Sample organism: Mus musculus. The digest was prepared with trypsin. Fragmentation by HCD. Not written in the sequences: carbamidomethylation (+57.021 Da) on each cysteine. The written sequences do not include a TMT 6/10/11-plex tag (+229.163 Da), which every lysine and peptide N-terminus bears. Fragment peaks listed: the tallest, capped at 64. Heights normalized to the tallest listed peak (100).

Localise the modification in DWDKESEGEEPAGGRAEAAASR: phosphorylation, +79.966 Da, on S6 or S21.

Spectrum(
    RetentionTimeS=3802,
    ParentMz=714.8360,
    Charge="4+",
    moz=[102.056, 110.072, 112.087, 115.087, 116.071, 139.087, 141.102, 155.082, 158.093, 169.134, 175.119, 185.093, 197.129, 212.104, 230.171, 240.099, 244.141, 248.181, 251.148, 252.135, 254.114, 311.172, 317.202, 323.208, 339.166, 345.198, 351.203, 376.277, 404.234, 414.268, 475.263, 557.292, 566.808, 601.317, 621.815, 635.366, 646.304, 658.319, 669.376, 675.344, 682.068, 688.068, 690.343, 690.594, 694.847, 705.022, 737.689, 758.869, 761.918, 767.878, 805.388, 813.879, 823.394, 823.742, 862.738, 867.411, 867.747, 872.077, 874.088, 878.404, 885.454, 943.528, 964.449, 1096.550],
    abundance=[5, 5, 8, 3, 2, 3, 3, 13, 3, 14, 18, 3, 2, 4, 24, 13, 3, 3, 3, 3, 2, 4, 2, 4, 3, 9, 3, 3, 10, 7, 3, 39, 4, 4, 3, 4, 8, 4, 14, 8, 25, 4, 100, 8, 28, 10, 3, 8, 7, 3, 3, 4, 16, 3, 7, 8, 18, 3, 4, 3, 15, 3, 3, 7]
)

Checked against y12++ at 557.292, y13++ at 621.815 and y7 at 675.344: S6 fits, no fit for S21. Modification site S6, peptide DWDKES(+79.97)EGEEPAGGRAEAAASR.

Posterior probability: 99%
Ions assigned: 690.34 = prec-H3PO4++++, 557.29 = y12++, 230.17 = cleaved tag, 175.12 = y1, 823.39 = b10-H3PO4++, 345.20 = b1, 675.34 = y7, 690.59 = prec-H3PO4++++ iso1, 646.30 = b3, 758.87 = b9-H3PO4++, 112.09 = Imm-R-NH3, 1096.55 = y12-NH3, 102.06 = Imm-E, 658.32 = y7-NH3, 566.81 = b5++, 601.32 = b6-H3PO4++, 813.88 = y17-H3PO4++, 621.82 = y13++, 878.40 = y18-H3PO4++, 737.69 = y19+++, 158.09 = y1-NH3, 244.14 = y2-H2O, 475.26 = y5, 317.20 = a1